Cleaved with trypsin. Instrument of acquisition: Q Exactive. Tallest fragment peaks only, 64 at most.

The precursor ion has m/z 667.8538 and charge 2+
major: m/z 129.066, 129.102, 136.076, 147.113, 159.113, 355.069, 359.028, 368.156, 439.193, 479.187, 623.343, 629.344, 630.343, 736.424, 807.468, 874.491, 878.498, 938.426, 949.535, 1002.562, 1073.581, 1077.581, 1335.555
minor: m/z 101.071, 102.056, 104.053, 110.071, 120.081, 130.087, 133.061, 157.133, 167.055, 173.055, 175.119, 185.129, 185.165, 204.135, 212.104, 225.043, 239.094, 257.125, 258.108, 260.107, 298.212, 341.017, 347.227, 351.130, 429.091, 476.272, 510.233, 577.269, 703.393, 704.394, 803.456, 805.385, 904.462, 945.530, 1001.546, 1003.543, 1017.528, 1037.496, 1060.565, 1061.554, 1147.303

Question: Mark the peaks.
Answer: 147.113 [y_1+ +K], 347.227 [y_3+ +SI], 476.272 [y_4+ +E], 623.343 [y_5+ +F], 736.424 [y_6+ +L], 807.468 [y_7+ +A], 878.498 [y_8+ +A], 949.535 [y_9+ +A], 258.108 [b_2+ +EQ], 129.102 [y_1-H2O+], 130.087 [y_1-NH3+], 1060.565 [y_10-NH3+], 368.156 [b_3-H2O+], 439.193 [b_4-H2O+], 510.233 [b_5-H2O+], 102.056 [a_1+], 101.071 [immonium Q], 120.081 [immonium F]

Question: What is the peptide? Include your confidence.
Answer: EQQAAALFESIK
Reliability: 0.99
Other candidates: none close